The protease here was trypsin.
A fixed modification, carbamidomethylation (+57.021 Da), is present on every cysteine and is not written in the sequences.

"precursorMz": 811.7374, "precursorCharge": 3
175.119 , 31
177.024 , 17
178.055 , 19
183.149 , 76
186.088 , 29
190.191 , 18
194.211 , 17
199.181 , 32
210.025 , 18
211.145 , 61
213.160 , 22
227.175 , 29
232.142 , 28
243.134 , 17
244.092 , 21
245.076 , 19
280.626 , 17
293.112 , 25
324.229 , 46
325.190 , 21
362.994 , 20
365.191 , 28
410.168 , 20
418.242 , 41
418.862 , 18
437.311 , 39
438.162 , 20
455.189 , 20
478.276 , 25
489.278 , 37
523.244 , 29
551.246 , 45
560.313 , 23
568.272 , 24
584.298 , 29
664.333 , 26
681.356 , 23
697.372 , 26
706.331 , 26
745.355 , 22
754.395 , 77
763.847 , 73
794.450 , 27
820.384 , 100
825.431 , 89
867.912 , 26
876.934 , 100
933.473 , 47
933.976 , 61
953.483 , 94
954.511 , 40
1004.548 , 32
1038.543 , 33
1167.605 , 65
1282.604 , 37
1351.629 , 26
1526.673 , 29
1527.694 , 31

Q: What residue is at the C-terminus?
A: Arginine, R.

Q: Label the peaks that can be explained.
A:
175.119  y1
183.149  int(PI-CO)
186.088  int(AN)
199.181  int(IL-CO)
211.145  int(PI)
227.175  int(IL)
232.142  y2
244.092  b3
245.076  int(DE)
324.229  int(PIL)
418.242  y4
437.311  int(PILL)
438.162  b5-NH3
455.189  b5
489.278  y5
551.246  b6-NH3
560.313  y6
568.272  b6
584.298  y12++
664.333  b7-NH3
681.356  b7
697.372  y7
706.331  y14++
754.395  y8
763.847  y15++
794.450  b8
820.384  y16++
825.431  y9
867.912  y17-H2O++
876.934  y17++
933.473  y18++
933.976  y18++ M+1
953.483  y10
1004.548  b10-H2O
1038.543  y20++
1282.604  y13
1526.673  y15

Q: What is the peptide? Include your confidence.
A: GDANPILLIDEDDVQAGHAASVGR
Est. probability: 99%

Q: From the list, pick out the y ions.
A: y1, y2, y4, y5, y6, y7, y8, y9, y10, y12, y13, y14, y15, y16, y17, y18 and y20.